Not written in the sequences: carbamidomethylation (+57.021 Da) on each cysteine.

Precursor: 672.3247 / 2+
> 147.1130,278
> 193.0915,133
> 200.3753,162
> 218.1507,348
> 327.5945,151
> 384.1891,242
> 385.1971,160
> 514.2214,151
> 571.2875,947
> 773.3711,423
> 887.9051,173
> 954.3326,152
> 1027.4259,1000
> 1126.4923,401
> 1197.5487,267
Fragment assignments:
147.1130	y1 +K
218.1507	y2 +A
773.3711	y7
571.2875	b5
1027.4259	b9
514.2214	b9^2
1126.4923	b10 +V
1197.5487	b11 +A
ID: RVEADPEDDVAK, strong
Elemental formula: C55H90N16O23; Calculated monoisotopic mass: 1342.6365 Da; Intensity explained: 76%; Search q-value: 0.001; Source protein: Endoplasmin (BV898_01780, A0A1W0X9N6); Taxon: Hypsibius exemplaris

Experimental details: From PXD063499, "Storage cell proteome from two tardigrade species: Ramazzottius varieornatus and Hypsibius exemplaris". The study's record names Ramazzottius varieornatus and Hypsibius exemplaris. The proteins were cleaved with trypsin. Fragmentation by HCD; spectra measured on Orbitrap Exploris 480.